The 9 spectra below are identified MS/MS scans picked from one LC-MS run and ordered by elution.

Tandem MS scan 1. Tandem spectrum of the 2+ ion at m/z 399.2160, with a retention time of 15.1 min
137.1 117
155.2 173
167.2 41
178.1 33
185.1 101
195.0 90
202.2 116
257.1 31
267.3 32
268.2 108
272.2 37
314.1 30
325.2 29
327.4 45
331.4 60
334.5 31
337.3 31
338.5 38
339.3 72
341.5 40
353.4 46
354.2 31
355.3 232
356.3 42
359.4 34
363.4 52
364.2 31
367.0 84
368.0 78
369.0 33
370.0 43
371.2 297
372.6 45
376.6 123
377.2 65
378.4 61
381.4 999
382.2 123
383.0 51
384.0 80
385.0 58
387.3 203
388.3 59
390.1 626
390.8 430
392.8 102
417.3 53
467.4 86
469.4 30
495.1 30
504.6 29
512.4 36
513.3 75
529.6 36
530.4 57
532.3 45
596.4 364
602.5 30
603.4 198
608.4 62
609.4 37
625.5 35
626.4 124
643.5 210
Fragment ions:
  390.1 precursor-H2O++
  596.4 y5+
  643.5 b6+
  155.2 y1+
  626.4 b6-NH3+
  202.2 b2+
  268.2 y2+
  185.1 b2-NH3+
  467.4 y4+
  513.3 b5-NH3+
  339.3 y3+
  530.4 b5+
  512.4 b5-H2O+
  625.5 b6-H2O+
  314.1 b3-NH3+
Candidate: SNEQALK(+8) - 99%
Calculated mass: 796.4170 Da; Intensity explained: 32%; Neutral mass: 796.417 Da

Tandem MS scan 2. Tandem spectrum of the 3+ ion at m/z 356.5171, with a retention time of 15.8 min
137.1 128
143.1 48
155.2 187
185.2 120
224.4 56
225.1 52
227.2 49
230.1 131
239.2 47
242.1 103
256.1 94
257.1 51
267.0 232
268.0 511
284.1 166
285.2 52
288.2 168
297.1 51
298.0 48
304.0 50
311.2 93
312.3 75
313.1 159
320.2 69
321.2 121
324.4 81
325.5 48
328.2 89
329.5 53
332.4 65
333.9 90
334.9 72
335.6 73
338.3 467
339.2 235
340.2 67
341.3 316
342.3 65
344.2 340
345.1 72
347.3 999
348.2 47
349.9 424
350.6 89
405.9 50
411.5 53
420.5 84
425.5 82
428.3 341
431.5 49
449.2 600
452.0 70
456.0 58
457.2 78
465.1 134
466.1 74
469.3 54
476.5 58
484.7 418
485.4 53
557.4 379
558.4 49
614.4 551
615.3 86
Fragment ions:
  449.2 y8++
  484.7 y9++
  155.2 y1+
  137.1 y1-H2O+
  350.6 precursor-H2O+++
  457.2 b9++
  469.3 y4+
  143.1 a2+
Candidate: VAGYAHEQGK(+8) - 99%
Calculated mass: 1066.5287 Da; Intensity explained: 16%; Neutral mass: 1066.529 Da

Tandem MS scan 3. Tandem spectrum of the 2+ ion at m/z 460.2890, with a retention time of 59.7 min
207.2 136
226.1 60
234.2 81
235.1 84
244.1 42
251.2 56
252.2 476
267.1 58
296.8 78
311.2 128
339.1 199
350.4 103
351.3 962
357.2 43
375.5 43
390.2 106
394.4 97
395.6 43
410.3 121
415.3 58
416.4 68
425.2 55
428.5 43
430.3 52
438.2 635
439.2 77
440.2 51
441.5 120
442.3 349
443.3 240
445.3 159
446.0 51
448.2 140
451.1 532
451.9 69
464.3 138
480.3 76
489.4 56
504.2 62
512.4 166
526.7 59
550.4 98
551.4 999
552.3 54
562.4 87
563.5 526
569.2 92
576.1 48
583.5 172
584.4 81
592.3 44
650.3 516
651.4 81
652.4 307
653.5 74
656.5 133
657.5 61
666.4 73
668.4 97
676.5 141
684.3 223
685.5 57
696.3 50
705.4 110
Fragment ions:
  551.4 b5-H2O+
  351.3 y3+
  438.2 b4-H2O+
  451.1 precursor-H2O++
  563.5 y5+
  252.2 y2+
  676.5 y6+
  464.3 y4+
  668.4 b6+
  234.2 y2-H2O+
  226.1 b2-H2O+
  357.2 b3+
  244.1 b2+
Candidate: ENIVLVPK(+8) - 99%
Calculated mass: 918.5630 Da; Intensity explained: 46%; Neutral mass: 918.563 Da

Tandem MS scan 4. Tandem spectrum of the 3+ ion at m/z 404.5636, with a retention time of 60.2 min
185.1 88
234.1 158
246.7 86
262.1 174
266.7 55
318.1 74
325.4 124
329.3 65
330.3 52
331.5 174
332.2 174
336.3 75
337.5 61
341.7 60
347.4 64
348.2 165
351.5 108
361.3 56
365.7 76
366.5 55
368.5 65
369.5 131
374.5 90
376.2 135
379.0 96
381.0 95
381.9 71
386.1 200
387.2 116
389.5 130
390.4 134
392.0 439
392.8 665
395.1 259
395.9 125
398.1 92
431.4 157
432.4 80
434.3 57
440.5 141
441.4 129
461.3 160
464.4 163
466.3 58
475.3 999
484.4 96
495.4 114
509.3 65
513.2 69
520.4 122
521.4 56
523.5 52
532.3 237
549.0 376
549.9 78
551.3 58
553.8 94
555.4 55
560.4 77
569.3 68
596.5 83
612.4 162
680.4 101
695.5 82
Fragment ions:
  532.3 y4+
  331.5 y5++
  464.4 b4+
  461.3 y3+
  431.4 y7++
  376.2 b7++
  680.4 b6+
  185.1 y1+
  551.3 b5+
Candidate: K(+8)TLLSEAEFR(+10) - 99%
Calculated mass: 1210.6677 Da; Intensity explained: 15%; Neutral mass: 1210.669 Da

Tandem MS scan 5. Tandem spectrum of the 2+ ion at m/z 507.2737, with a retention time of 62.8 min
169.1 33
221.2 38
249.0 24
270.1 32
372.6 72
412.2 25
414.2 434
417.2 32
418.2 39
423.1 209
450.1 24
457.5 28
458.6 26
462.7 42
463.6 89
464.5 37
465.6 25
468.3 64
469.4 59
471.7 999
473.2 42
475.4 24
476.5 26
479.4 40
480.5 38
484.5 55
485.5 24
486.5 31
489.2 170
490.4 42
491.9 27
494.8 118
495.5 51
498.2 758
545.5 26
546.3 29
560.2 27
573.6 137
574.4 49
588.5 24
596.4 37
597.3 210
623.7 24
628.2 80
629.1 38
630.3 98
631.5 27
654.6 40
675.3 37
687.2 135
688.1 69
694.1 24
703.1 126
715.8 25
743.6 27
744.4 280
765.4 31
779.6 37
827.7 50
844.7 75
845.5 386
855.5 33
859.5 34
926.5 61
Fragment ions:
  471.7 y8++
  498.2 precursor-H2O++
  414.2 y7-H2O++
  845.5 y7+
  744.4 y6+
  597.3 y5+
  423.1 y7++
  468.3 y4+
  675.3 b6+
  859.5 b8+
  169.1 b2+
  417.2 b4+
  270.1 b3+
  546.3 b5+
Candidate: APTFEEALK(+8) - 99%
Calculated mass: 1012.5321 Da; Intensity explained: 58%; Neutral mass: 1012.533 Da

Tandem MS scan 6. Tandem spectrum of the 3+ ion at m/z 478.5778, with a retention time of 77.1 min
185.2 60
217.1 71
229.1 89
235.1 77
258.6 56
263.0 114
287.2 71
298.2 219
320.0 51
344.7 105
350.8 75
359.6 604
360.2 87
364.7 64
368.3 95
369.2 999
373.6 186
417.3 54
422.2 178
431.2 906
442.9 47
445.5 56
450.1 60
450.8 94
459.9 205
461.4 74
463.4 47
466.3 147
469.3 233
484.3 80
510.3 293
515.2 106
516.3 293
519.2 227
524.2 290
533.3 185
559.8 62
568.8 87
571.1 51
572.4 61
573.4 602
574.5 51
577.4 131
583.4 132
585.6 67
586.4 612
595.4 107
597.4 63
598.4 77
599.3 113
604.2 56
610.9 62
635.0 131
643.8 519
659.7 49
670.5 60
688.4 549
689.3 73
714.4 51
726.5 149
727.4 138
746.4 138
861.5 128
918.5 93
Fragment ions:
  369.2 y3+
  431.2 b7++
  586.4 y10++
  573.4 y5+
  688.4 y6+
  643.8 y11++
  516.3 y4+
  524.2 b9-H2O++
  469.3 b4-NH3+
  298.2 y2+
  459.9 b8++
  373.6 b6++
  533.3 b9++
  422.2 b7-H2O++
  746.4 b6+
  583.4 b5+
  635.0 y11-H2O++
  861.5 b7+
  263.0 b2+
  344.7 y6++
  450.8 b8-H2O++
  918.5 b8+
  568.8 b10++
  235.1 a2+
  689.3 y6+ 13C
  287.2 y5++
  185.2 y1+
  574.5 y5+ 13C
Candidate: FDK(+8)SPYDGFAIR(+10) - 99%
Calculated mass: 1432.7106 Da; Intensity explained: 67%; Neutral mass: 1432.712 Da

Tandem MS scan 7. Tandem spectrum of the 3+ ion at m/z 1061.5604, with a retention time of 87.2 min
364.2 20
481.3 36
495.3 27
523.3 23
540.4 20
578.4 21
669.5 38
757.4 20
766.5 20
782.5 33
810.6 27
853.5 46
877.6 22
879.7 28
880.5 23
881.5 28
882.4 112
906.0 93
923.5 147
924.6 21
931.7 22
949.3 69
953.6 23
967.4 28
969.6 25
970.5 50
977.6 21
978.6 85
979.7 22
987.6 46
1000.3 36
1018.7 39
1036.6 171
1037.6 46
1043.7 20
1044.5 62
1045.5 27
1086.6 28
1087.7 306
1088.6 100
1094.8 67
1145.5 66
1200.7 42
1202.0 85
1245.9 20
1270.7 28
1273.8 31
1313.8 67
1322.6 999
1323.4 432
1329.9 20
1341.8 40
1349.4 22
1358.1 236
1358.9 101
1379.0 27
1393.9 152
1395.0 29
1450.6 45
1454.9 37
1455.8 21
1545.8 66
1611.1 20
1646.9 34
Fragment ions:
  1322.6 y24++
  1358.1 y25++
  923.5 y26-H2O+++ or y26-NH3+++
  1202.0 y21++
  978.6 y9+
  1273.8 y23++
  879.7 y8+
  523.3 b6-NH3+
  877.6 b10-NH3+
  979.7 y9+ 13C
  540.4 b6+
  766.5 y7+
Candidate: GQVLAAPGSITPHTEFK(+8)AEVYVLSK(+8)DEGGR(+10) - 90%
Calculated mass: 3181.6618 Da; Intensity explained: 36%; Neutral mass: 3181.659 Da

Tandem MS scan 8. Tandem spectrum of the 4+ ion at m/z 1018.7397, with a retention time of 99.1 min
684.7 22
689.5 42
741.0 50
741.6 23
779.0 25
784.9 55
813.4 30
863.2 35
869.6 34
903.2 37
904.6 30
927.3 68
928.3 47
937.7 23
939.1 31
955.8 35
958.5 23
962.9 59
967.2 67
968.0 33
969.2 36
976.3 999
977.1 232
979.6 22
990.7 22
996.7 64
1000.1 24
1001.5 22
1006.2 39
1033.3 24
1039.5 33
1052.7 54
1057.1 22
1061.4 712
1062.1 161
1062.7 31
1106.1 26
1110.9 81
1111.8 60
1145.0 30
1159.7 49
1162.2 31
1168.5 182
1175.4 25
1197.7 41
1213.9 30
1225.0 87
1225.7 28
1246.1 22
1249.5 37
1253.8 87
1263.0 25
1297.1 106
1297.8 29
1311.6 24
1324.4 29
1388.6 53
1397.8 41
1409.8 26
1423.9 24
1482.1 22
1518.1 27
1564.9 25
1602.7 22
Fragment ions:
  976.3 y19++
  1061.4 y21++ or b19++
  1168.5 y23++
  1225.0 y24++
  1110.9 y22++
  1039.5 b8+
Candidate: YYNK(+8)YPTTQIEASGLDVGLPEGQMGNSEVGHMNIGAGR(+10) - 90%
Calculated mass: 4070.9221 Da; Intensity explained: 46%; Neutral mass: 4070.930 Da

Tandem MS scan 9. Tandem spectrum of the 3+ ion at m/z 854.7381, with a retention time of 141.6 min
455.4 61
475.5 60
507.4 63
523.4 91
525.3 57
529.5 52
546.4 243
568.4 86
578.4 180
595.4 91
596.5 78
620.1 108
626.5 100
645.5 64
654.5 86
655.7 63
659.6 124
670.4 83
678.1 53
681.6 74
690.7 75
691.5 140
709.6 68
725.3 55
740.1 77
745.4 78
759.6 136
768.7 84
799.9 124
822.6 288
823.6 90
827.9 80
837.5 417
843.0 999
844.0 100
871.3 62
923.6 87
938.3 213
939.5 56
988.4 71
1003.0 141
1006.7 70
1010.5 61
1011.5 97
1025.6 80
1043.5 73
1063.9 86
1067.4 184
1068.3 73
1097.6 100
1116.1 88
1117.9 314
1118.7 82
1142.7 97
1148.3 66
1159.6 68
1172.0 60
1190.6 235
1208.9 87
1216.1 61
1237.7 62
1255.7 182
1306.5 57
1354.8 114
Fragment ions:
  1117.9 y19-H2O++
  822.6 y6+
  938.3 y16-H2O++
  1255.7 b10+
  759.6 y13-H2O++
  1354.8 b11+
  626.5 y4+
  1011.5 y17++
  1142.7 b9+
  523.4 b4-H2O+
  823.6 y6+ 13C
  1116.1 b19++
  923.6 y7+
  654.5 y11++
  768.7 y13++
  670.4 b5+
  645.5 y11-H2O++
  1237.7 b10-H2O+
  1010.5 b8-NH3+
  678.1 b11++
Candidate: FYTEEGNWDLVGNNTPVFFFR(+10) - 99%
Calculated mass: 2561.1891 Da; Intensity explained: 31%; Neutral mass: 2561.192 Da

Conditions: Species: Staphylococcus aureus subsp. aureus str. Newman. Proteins were cut into peptides with trypsin. Precursors were fragmented using CID. Fragment m/z values are accurate only to about 0.5.